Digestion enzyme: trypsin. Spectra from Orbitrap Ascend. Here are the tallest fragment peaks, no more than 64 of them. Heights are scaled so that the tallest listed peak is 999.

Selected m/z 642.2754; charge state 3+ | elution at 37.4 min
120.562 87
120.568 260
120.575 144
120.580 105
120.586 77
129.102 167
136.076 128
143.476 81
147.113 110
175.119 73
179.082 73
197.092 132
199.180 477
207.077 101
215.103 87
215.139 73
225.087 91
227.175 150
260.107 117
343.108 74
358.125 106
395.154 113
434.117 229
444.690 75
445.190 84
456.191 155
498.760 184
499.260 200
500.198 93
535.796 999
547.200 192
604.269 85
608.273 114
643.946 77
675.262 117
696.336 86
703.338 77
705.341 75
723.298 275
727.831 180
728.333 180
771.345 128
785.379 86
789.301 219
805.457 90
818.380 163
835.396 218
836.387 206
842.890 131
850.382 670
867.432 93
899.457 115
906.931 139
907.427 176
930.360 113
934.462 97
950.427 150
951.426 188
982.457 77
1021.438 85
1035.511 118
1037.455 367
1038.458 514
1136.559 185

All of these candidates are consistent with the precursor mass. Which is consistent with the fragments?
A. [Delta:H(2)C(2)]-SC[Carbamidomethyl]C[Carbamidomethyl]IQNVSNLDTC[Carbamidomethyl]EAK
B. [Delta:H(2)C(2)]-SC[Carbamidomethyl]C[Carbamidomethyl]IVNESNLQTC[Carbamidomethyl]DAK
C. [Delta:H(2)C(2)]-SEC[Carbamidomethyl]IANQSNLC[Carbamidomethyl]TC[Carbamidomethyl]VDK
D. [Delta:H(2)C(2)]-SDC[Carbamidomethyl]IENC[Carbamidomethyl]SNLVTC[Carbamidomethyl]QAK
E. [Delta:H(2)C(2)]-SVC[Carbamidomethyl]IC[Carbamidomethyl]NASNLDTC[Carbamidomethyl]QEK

Answer: A, [Delta:H(2)C(2)]-SC[Carbamidomethyl]C[Carbamidomethyl]IQNVSNLDTC[Carbamidomethyl]EAK.

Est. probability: 0.90
Marked peaks: 1037.455 -> y9, 723.298 -> y6, 434.117 -> b3, 789.301 -> b6, 836.387 -> y7, 547.200 -> b4, 129.102 -> y1-H2O, 818.380 -> y7-H2O, 950.427 -> y8, 675.262 -> b5, 608.273 -> y5, 147.113 -> y1